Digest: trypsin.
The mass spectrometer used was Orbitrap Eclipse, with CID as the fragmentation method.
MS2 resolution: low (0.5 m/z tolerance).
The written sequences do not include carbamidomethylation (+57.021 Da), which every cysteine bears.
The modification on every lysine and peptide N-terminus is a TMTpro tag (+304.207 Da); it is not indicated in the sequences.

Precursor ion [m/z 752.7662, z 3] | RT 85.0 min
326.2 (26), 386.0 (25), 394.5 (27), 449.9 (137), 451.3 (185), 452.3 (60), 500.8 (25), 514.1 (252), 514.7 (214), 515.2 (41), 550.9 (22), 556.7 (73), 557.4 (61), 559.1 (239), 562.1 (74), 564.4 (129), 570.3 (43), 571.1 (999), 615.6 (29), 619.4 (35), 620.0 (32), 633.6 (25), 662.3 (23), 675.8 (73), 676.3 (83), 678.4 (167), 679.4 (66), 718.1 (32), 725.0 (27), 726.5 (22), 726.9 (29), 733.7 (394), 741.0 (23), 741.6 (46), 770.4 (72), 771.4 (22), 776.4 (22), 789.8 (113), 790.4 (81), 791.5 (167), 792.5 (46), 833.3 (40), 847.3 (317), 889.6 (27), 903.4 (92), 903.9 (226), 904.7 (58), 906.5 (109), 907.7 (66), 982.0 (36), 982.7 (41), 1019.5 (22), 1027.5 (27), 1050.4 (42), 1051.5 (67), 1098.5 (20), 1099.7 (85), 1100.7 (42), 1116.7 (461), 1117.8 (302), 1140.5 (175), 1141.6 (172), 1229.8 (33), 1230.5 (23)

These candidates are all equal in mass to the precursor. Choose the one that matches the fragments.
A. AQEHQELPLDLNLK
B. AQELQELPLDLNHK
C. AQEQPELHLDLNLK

AQEHQELPLDLNLK (A).

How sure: almost certain
Marked peaks: b_5++ = 449.9; y_1 = 451.3; y_1 iso1 = 452.3; b_6++ = 514.1; y_7++ = 559.1; y_2 = 564.4; b_7++ = 571.1; y_8++ = 615.6; b_8++ = 619.4; b_9++ = 676.3; y_3 = 678.4; y_3 iso1 = 679.4; b_10++ = 733.7; b_4 = 770.4; b_4 iso1 = 771.4; b_11++ = 789.8; y_4 = 791.5; y_4 iso1 = 792.5; b_12++ = 847.3; b_13++ = 903.9; y_5 = 906.5; y_5 iso1 = 907.7; y_6 = 1019.5; b_6 = 1027.5; y_7-NH3 = 1099.7; y_7-NH3 iso1 = 1100.7; y_7 = 1116.7; y_7 iso1 = 1117.8; b_7 = 1140.5; y_8 = 1229.8